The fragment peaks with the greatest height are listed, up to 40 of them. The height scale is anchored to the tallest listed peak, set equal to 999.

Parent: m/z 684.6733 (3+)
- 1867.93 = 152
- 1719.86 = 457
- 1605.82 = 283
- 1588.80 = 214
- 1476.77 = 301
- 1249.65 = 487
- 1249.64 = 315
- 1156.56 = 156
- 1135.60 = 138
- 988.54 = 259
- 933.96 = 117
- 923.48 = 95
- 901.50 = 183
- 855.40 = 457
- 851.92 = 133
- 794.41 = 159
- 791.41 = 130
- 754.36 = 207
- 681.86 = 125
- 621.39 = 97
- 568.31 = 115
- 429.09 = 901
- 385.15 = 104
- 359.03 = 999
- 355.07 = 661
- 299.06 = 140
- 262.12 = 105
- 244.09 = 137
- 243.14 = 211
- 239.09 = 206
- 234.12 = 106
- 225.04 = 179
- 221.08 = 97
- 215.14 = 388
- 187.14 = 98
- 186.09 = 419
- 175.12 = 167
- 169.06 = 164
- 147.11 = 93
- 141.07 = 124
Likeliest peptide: ANFNENINFSGH(cam)FSLKR 65%; ANFNENINFSGHFSLK(cam)R 10%
These differ only in where the modification sits.
Observed mass: 2050.998 Da
Peak assignments (best match):
- y14, 1719.86
- b2, 186.09
- y10, 1249.64
- y12, 1476.77
- y13, 1605.82
- y8, 988.54
- y13-NH3, 1588.80
- y7, 901.50
- y1, 175.12
- b2-NH3, 169.06
- y13-H2O(2+), 794.41
- y9, 1135.60
- y14-NH3(2+), 851.92
- y11(2+), 681.86
- y15(2+), 933.96
- y9(2+), 568.31

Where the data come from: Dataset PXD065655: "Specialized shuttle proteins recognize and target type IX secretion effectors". The material is from Flavobacterium johnsoniae. Conditions of this sample: strain: CJ1827 (streptomycin-resistant derivative of ATCC 17061); material: cell lysate; medium: Casitone Yeast Extract (CYE); extract: anti-GFP co-immunoprecipitation after DSSO cross-linking. Proteolytic enzyme: trypsin. Note that the instrument was Q Exactive Plus. The peak lists were processed by MaxQuant, which moves fragments of known charge to their 1+ m/z.